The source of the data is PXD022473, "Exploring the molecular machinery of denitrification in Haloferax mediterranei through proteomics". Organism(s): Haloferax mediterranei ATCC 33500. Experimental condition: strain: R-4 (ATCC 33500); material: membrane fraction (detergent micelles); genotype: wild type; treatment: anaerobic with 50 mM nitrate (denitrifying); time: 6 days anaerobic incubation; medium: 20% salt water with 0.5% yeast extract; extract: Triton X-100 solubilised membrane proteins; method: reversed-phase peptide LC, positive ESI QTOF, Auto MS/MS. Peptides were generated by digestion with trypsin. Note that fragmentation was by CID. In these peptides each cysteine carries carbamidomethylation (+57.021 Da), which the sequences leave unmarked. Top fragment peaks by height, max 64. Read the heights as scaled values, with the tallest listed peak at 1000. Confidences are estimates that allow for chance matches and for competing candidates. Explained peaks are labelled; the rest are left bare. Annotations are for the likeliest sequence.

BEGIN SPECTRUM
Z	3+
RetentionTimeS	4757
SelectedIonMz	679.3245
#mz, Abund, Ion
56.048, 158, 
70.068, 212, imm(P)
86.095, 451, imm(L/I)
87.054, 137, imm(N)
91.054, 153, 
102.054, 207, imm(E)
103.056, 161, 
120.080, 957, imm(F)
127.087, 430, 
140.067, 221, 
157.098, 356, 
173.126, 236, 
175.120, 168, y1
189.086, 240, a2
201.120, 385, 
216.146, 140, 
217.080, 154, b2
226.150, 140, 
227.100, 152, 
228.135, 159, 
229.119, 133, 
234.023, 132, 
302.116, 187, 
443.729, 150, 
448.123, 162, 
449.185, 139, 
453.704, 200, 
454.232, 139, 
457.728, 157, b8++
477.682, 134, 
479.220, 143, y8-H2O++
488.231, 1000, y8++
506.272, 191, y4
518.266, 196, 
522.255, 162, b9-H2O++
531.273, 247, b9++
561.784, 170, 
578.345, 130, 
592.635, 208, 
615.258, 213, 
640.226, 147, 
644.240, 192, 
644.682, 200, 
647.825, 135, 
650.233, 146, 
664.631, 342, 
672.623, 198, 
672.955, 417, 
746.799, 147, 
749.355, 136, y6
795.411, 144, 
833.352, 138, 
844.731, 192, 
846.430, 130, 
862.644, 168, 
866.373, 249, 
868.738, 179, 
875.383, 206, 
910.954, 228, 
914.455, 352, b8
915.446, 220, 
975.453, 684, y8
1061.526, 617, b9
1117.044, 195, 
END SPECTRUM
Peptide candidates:
- TDEAIRDLFPENESLMR: very likely
Cleavages seen: 6 of 16